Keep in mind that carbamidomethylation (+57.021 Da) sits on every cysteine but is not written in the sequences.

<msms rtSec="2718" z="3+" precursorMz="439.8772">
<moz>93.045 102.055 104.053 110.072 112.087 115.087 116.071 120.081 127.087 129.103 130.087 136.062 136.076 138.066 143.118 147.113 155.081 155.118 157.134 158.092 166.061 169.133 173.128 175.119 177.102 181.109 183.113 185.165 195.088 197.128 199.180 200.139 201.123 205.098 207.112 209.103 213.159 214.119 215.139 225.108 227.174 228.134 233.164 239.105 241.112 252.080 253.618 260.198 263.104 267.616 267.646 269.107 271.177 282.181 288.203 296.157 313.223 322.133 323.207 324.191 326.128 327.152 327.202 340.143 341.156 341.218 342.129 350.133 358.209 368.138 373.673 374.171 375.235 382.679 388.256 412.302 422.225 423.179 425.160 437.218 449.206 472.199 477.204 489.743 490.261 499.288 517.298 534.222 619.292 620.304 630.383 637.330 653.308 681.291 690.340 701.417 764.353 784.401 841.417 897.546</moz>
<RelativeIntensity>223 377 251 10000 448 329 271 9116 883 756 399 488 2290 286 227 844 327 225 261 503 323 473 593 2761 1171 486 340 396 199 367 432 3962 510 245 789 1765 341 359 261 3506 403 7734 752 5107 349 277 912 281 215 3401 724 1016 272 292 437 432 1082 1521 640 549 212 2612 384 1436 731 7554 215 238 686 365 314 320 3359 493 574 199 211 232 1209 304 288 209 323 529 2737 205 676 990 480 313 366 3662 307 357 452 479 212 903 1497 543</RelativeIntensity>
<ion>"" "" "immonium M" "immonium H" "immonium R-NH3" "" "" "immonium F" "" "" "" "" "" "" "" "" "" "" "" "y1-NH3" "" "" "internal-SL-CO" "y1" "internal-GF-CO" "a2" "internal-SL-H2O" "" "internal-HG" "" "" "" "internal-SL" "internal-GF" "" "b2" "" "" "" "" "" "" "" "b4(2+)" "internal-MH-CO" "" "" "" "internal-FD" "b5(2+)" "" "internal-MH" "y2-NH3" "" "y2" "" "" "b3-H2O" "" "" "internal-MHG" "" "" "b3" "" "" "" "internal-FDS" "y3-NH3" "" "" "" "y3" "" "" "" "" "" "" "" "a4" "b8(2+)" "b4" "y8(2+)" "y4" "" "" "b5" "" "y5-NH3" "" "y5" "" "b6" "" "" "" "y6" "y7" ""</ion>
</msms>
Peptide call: HAMHGFFDSLR
Estimated probability: 0.99
Mods: none | Elemental formula: C59H84N18O15S | Calculated mass: 1316.6084 Da | Error: +1.0 ppm | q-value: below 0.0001 | Source protein: Oxidoreductase, short chain dehydrogenase/reductase family (MXAN_0817, Q1DE43) | Position in protein: 160-170 | Neutral mass: 1316.610 Da | Order not shown by the fragments: H1-A2

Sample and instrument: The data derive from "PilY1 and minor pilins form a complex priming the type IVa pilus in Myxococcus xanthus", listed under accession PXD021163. The sample material stems from Myxococcus xanthus DK 1622. Experimental condition: strain: DK1622 derivative. The proteins were cleaved with trypsin. Instrument of acquisition: Q Exactive.